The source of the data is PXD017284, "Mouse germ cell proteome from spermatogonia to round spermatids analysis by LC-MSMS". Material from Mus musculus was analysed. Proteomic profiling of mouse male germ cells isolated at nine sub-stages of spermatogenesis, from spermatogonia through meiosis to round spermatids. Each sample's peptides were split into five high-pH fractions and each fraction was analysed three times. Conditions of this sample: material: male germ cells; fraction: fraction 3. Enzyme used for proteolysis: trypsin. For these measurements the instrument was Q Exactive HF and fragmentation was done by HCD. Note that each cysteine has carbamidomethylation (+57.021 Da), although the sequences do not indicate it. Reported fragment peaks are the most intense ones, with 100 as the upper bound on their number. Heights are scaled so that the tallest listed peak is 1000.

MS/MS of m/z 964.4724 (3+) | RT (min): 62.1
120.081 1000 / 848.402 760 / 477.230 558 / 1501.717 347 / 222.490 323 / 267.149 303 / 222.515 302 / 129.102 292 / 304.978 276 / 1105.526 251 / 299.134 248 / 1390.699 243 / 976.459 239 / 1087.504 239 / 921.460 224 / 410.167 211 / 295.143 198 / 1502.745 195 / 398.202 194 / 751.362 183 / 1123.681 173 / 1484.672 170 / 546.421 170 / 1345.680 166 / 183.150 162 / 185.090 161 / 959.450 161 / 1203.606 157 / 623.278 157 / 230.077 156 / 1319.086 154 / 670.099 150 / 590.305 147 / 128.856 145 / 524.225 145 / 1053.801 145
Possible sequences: {"FFDNVINKDSPLPSNVQQGSNISNEK": "fairly confident, 90%"}
Mods: none; Molecular formula: C125H195N35O44; Monoisotopic mass: 2890.4097 Da; Mass error: -5.0 ppm; Bond coverage: 9 of 25; Observed mass: 2890.395 Da
Peaks accounted for:
- 477.230: y4
- 590.305: y5
- 848.402: y8
- 976.459: y9
- 1203.606: y11
- 1501.717: y14
- 751.362: y14^2
- 295.143: b2
- 410.167: b3
- 623.278: b5
- 1390.699: b12
- 129.102: y1-18
- 959.450: y9-17
- 1087.504: y10-17
- 1484.672: y14-17
- 267.149: a2
- 185.090: internal SP
- 230.077: internal DN
- 299.134: internal PSN
- 398.202: internal PSNV
- 120.081: immonium F